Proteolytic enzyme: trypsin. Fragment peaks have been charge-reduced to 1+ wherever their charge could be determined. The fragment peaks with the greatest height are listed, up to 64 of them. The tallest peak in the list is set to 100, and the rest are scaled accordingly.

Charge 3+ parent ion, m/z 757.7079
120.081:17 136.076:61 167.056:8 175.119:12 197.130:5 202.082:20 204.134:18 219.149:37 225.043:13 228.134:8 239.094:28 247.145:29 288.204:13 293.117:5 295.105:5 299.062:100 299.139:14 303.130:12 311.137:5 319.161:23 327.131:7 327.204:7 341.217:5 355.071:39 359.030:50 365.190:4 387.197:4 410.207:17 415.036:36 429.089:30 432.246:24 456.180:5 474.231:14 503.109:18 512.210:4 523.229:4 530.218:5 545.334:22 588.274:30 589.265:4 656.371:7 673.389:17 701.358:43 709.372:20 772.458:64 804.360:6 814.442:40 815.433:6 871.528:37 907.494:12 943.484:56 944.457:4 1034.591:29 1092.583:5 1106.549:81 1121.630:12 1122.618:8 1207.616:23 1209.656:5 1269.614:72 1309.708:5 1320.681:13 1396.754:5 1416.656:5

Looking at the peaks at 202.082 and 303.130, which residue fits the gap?
The gap amounts to 101.048; the matching residue is threonine (T) at residue mass 101.048.

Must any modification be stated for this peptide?
Negative.

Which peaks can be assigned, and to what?
136.076: immonium Y; 202.082: b2; 204.134: y2; 303.130: b3; 319.161: y3; 327.204: int(VVQ); 341.217: int(VQI); 432.246: y4; 530.218: b6-H2O; 545.334: y5; 656.371: y6-NH3; 673.389: y6; 772.458: y7; 804.360: b8; 871.528: y8; 1034.591: y9; 1121.630: y10; 1309.708: y12; 1396.754: y13

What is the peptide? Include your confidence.
SNTSSAQQASTSSYVVQIIDGK
Confidence in the match: 99%

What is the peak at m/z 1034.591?
The ion at m/z 1034.591 is y9, corresponding to the last 9 residues (YVVQIIDGK), charge 1+.